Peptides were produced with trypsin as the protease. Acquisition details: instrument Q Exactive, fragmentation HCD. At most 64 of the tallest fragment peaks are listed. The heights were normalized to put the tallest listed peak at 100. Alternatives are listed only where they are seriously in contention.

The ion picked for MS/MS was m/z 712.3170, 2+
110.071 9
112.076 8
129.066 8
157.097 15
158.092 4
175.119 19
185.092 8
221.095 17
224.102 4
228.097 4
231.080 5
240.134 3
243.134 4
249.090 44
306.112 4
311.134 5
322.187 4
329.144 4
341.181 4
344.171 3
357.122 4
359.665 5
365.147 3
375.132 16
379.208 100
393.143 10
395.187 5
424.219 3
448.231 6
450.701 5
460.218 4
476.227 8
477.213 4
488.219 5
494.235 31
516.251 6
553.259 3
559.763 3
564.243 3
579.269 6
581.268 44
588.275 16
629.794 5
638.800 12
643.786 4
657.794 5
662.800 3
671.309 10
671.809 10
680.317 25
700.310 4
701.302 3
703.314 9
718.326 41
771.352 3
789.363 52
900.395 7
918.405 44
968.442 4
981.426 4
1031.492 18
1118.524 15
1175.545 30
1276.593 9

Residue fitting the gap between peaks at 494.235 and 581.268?
The gap amounts to 87.033; the matching residue is serine (S) at residue mass 87.032.

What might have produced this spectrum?
- M(ox)TGSLEAHSN(deam)GFR (99%)

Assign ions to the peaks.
{"y(1)": 175.119, "y(2)": 322.187, "y(3)": 379.208, "y(4)": 494.235, "y(5)": 581.268, "y(6)": 718.326, "y(6)++": 359.665, "y(7)": 789.363, "y(7)++": 395.187, "y(8)": 918.405, "y(9)": 1031.492, "y(9)++": 516.251, "y(10)": 1118.524, "y(10)++": 559.763, "y(11)": 1175.545, "y(11)++": 588.275, "y(12)": 1276.593, "y(12)++": 638.800, "b(2)": 249.090, "b(3)": 306.112, "b(4)": 393.143, "y(1)-NH3": 158.092, "y(4)-H2O": 476.227, "y(4)-NH3": 477.213, "y(5)-NH3": 564.243, "y(6)-H2O": 700.310, "y(6)-NH3": 701.302, "y(7)-H2O": 771.352, "y(8)-H2O": 900.395, "y(8)-H2O++": 450.701, "y(11)-H2O++": 579.269, "y(12)-H2O++": 629.794, "b(2)-CH4SO": 185.092, "b(2)-H2O": 231.080, "b(4)-CH4SO": 329.144, "b(4)-H2O": 375.132, "b(5)-H2O": 488.219, "b(10)-CH4SO": 981.426, "a(2)": 221.095, "a(4)": 365.147, "prec-CH4SO++": 680.317, "prec-H2O++": 703.314, "internal LE": 243.134, "imm. H": 110.071}

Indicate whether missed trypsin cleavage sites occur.
No missed sites.

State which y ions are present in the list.
y1, y2, y3, y4, y5, y6, y7, y8, y9, y10, y11 and y12.